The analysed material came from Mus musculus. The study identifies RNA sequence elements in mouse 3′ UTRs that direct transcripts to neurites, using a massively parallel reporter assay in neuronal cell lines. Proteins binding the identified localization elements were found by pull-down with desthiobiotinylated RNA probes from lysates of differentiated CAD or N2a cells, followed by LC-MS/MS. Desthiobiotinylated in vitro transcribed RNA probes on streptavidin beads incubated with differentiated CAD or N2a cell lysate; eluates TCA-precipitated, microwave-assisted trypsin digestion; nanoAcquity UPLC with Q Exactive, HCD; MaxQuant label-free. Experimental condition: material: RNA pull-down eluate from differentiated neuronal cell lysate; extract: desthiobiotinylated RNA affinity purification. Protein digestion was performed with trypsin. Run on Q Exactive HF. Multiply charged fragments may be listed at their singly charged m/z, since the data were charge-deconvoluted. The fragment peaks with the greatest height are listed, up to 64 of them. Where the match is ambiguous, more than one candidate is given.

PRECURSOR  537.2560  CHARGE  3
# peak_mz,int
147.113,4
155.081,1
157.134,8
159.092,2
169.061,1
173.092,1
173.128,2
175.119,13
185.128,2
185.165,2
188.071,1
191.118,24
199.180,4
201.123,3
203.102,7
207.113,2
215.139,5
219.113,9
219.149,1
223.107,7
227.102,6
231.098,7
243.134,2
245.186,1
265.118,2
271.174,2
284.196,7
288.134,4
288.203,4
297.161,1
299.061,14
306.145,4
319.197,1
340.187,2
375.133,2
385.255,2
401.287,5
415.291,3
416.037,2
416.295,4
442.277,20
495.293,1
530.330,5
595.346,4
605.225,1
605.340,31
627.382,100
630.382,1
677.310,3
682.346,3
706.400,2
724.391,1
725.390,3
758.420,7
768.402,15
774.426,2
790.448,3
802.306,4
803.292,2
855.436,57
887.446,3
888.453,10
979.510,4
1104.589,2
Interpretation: TEMQDNTYPEILR (high)
Chemical formula: C68H108N18O25S; Calculated mass: 1608.7454 Da; Precursor error: +0.5 ppm; Explained intensity: 34%; Bonds covered: 8 of 12; Source protein: ATP-dependent RNA helicase DHX15 (Dhx15, O35286); Protein positions: 492-504; Taxon: Mus musculus; Order taken from the database: T1-E2, M3-D5, N6-T7
Fragment assignments: {"175.119": "y1", "203.102": "a2", "231.098": "b2", "271.174": "y2-NH3", "288.203": "y2", "340.187": "int. PEI", "375.133": "int. MQD", "401.287": "y3", "530.330": "y4", "605.225": "b5", "627.382": "y5", "790.448": "y6", "802.306": "b7-H2O", "803.292": "b7-NH3"}